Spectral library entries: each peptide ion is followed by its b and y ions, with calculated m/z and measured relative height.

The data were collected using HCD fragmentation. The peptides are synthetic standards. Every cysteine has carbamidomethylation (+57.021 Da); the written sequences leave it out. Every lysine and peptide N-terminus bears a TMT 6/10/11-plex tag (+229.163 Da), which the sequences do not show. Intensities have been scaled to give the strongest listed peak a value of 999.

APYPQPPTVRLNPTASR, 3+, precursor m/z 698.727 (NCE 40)
| 175.119 | 410 | [y1]
| 262.151 | 50 | [y2]
| 301.207 | 779 | [b1]
| 333.188 | 40 | [y3]
| 398.260 | 150 | [b2]
| 434.236 | 20 | [y4]
| 507.296 | 20 | [y9^2]
| 531.289 | 180 | [y5]
| 561.323 | 999 | [b3]
| 606.346 | 50 | [y11^2]
| 645.331 | 100 | [y6]
| 654.873 | 360 | [y12^2]
| 658.376 | 20 | [b4]
| 668.882 | 30 | [b10^2]
| 718.902 | 30 | [y13^2]
| 758.416 | 300 | [y7]
| 767.428 | 390 | [y14^2]
| 782.446 | 60 | [b12^2]
| 786.435 | 280 | [b5]
| 848.960 | 80 | [y15^2]
| 881.496 | 30 | [b14^2]
| 897.487 | 519 | [y16^2]
| 917.015 | 10 | [b15^2]
| 960.531 | 80 | [b16^2]
| 1013.585 | 10 | [y9]
| 1180.656 | 10 | [b9]
| 1211.686 | 30 | [y11]
| 1308.738 | 50 | [y12]
| 1533.850 | 20 | [y14]

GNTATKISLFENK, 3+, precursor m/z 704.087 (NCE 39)
| 287.192 | 185 | [b1]
| 376.276 | 611 | [y1]
| 401.235 | 259 | [b2]
| 490.319 | 759 | [y2]
| 516.316 | 980 | [b6^2]
| 572.858 | 684 | [b7^2]
| 616.374 | 999 | [b8^2]
| 619.361 | 537 | [y3]
| 672.916 | 500 | [b9^2]
| 674.367 | 204 | [b5]
| 718.948 | 130 | [y8^2]
| 746.450 | 278 | [b10^2]
| 766.430 | 647 | [y4]
| 769.471 | 148 | [y9^2]
| 804.990 | 148 | [y10^2]
| 810.972 | 370 | [b11^2]
| 855.514 | 130 | [y11^2]
| 867.993 | 166 | [b12^2]
| 879.514 | 278 | [y5]
| 912.535 | 74 | [y12^2]
| 966.546 | 666 | [y6]
| 1031.625 | 74 | [b6]
| 1079.630 | 259 | [y7]
| 1144.709 | 37 | [b7]

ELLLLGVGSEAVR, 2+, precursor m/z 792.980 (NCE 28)
| 175.119 | 420 | [y1]
| 345.224 | 350 | [y3]
| 359.213 | 539 | [b1]
| 472.297 | 460 | [b2]
| 561.299 | 60 | [y5]
| 585.381 | 779 | [b3]
| 618.321 | 290 | [y6]
| 698.465 | 809 | [b4]
| 717.389 | 160 | [y7]
| 774.410 | 999 | [y8]
| 811.549 | 729 | [b5]
| 868.570 | 260 | [b6]
| 887.495 | 659 | [y9]
| 967.639 | 260 | [b7]
| 1000.579 | 500 | [y10]
| 1024.660 | 120 | [b8]
| 1113.663 | 340 | [y11]
| 1226.747 | 380 | [y12]
| 1240.735 | 160 | [b10]
| 1311.772 | 60 | [b11]
| 1410.841 | 140 | [b12]

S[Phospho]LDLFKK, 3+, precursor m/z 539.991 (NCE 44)
| 367.270 | 110 | [y2^2]
| 376.276 | 579 | [y1]
| 397.169 | 160 | [b1]
| 440.805 | 200 | [y3^2]
| 497.347 | 999 | [y4^2]
| 554.860 | 190 | [y5^2]
| 611.402 | 150 | [y6^2]
| 625.280 | 120 | [b3]
| 733.534 | 70 | [y2]
| 880.602 | 70 | [y3]

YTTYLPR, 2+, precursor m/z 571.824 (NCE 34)
| 175.119 | 679 | [y1]
| 272.172 | 528 | [y2]
| 385.256 | 113 | [y3]
| 393.234 | 452 | [b1]
| 494.281 | 189 | [b2]
| 548.319 | 132 | [y4]
| 595.329 | 622 | [b3]
| 649.367 | 151 | [y5]
| 750.414 | 396 | [y6]
| 758.392 | 999 | [b4]
| 871.476 | 754 | [b5]

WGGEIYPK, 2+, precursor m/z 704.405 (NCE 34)
| 376.276 | 140 | [y1]
| 416.250 | 280 | [b1]
| 473.328 | 999 | [y2]
| 530.292 | 50 | [b3]
| 636.392 | 240 | [y3]
| 659.335 | 310 | [b4]
| 749.476 | 90 | [y4]
| 772.419 | 260 | [b5]
| 878.518 | 20 | [y5]
| 935.482 | 270 | [b6]
| 992.561 | 140 | [y7]